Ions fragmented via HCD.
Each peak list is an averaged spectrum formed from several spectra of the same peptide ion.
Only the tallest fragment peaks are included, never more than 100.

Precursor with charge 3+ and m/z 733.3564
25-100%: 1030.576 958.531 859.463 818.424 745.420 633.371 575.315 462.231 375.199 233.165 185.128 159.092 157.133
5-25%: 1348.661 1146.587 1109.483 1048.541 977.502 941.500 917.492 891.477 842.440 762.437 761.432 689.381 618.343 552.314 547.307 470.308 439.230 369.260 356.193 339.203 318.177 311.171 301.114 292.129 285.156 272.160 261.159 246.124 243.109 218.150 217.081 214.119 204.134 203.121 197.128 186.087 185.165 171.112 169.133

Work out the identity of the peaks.
204.134 -> y(2) +GK; 318.177 -> y(3) +N; 375.199 -> y(4) +G; 462.231 -> y(5) +S; 575.315 -> y(6) +L; 745.420 -> y(8) +GI; 859.463 -> y(9) +N; 958.531 -> y(10) +V; 1146.587 -> y(12) +GM; 185.128 -> b(2) +AI; 272.160 -> b(3) +S; 1109.483 -> b(10); 842.440 -> y(9)-NH3; 941.500 -> y(10)-NH3; 157.133 -> a(2); 171.112 -> GI internal; 186.087 -> QG internal; 214.119 -> VN internal; 217.081 -> TD internal; 285.156 -> NGI internal; 292.129 -> YQ internal; 159.092 -> imm(W)

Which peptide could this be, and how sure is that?
  AISWSTDYQGMVNGILSGNGK (firm)